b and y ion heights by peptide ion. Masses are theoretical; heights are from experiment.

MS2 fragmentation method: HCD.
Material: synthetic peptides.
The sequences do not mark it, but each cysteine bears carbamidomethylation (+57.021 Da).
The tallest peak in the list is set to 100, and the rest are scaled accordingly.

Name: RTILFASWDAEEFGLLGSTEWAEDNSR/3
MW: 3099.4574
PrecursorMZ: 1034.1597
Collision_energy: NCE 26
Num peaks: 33
175.119 24 y1
376.194 15 y3
484.324 11 b4
491.221 17 y4
620.263 26 y5
631.393 9 b5
645.828 6 b11^2
691.301 31 y6
702.430 13 b6
710.349 21 b12^2
739.350 7 y13^2
783.883 10 b13^2
789.462 10 b7
812.394 29 b14^2
868.936 12 b15^2
877.380 35 y7
925.478 5 b16^2
975.541 12 b8
1006.422 24 y8
1090.568 14 b9
1107.470 15 y9
1161.605 9 b10
1194.502 19 y10
1251.524 100 y11
1290.648 13 b11
1364.608 23 y12
1365.620 17 y24^2
1419.690 19 b12
1477.692 9 y13
1534.713 11 y14
1566.759 10 b13
1623.780 14 b14
1736.864 10 b15

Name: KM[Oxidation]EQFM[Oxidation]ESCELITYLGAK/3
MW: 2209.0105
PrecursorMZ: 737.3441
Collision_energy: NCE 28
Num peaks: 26
147.113 14 y1
218.150 3 y2
275.171 27 y3
276.138 5 b2
388.255 20 y4
405.180 4 b3
414.175 11 b6^2
478.696 14 b7^2
522.212 10 b8^2
533.239 13 b4
551.319 33 y5
584.308 4 y10^2
652.366 100 y6
666.749 22 b10^2
680.307 22 b5
723.291 15 b11^2
765.451 96 y7
827.343 14 b6
878.535 52 y8
956.385 17 b7
1007.577 39 y9
1043.417 14 b8
1167.608 26 y10
1254.640 13 y11
1332.490 10 b10
1445.575 4 b11

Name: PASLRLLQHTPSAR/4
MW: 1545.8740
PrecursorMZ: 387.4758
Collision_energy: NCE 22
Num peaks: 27
169.097 4 b2
175.119 2 y1
215.624 25 y4^2
246.156 1 y2
256.129 1 b3
263.161 1 b5^2
266.148 9 y5^2
333.188 7 y3
334.677 1 y6^2
339.538 20 b9^3
369.213 1 b4
373.221 55 b10^3
376.245 1 b7^2
430.241 100 y4
440.274 13 b8^2
458.261 1 b13^3
460.269 14 y12^3
483.948 23 y13^3
508.804 24 b9^2
511.791 2 y9^2
525.314 1 b5
531.289 7 y5
559.327 5 b10^2
668.347 1 y6
689.899 1 y12^2
751.482 2 b7
879.541 13 b8

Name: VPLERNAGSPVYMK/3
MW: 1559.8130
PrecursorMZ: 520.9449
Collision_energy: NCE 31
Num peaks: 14
147.113 27 y1
197.128 13 b2
278.153 19 y2
319.173 14 y5^2
441.217 17 y3
511.275 23 b10^2
561.790 7 y10^2
626.311 45 y11^2
637.338 20 y5
682.853 97 y12^2
731.380 100 y13^2
781.391 9 y7
924.490 11 b9
1021.543 19 b10

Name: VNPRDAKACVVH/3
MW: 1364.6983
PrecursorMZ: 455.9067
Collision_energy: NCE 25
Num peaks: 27
156.077 41 y1
214.119 19 b2
255.145 6 y2
257.626 1 y4^2
293.144 4 y5^2
354.214 3 y3
357.192 6 y6^2
391.219 2 b7^2
392.710 72 y7^2
426.738 7 b8^2
467.272 1 b4
506.753 2 b9^2
514.244 11 y4
528.274 1 y9^2
556.287 10 b10^2
576.801 100 y10^2
582.299 61 b5
585.281 29 y5
605.822 14 b11^2
633.822 37 y11^2
653.337 3 b6
713.376 1 y6
781.432 6 b7
852.469 1 b8
899.440 2 y8
1012.499 1 b9
1111.568 1 b10

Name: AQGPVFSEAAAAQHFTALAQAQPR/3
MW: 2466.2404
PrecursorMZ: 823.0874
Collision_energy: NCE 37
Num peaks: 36
175.119 14 y1
200.103 54 b2
236.137 4 y4^2
257.124 18 b3
272.172 28 y2
400.230 12 y3
453.246 5 b5
471.267 19 y4
599.326 23 y5
600.314 7 b6
620.333 16 y11^2
670.363 45 y6
719.881 7 y13^2
755.400 11 y14^2
783.447 33 y7
790.918 10 y15^2
826.437 10 y16^2
854.484 43 y8
890.958 6 y17^2
934.474 19 y18^2
934.968 20 b19^2
955.532 100 y9
998.997 4 b20^2
1008.008 22 y19^2
1057.542 6 y20^2
1102.600 97 y10
1134.580 5 y22^2
1198.609 9 y23^2
1239.659 71 y11
1367.718 34 y12
1438.755 25 y13
1509.792 18 y14
1580.829 13 y15
1651.866 7 y16
1780.909 4 y17
1867.941 5 y18

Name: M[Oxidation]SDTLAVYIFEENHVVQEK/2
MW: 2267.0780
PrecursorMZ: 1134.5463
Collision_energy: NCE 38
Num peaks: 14
147.113 14 y1
235.075 100 b2
276.155 11 y2
350.102 73 b3
404.214 18 y3
451.149 88 b4
503.282 69 y4
564.233 15 b5
602.351 20 y5
635.271 46 b6
739.410 36 y6
853.453 15 y7
1111.538 17 y9
1258.606 30 y10

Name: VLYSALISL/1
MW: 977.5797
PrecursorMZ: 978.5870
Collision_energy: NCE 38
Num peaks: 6
132.102 3 y1
213.160 100 b2
219.134 15 y2
332.218 2 y3
534.292 26 b5
647.376 5 b6

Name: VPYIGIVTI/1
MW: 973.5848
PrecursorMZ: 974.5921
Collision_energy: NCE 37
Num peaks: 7
197.128 100 b2
233.150 11 y2
360.192 69 b3
473.276 17 b4
530.297 39 b5
643.381 17 b6
742.450 2 b7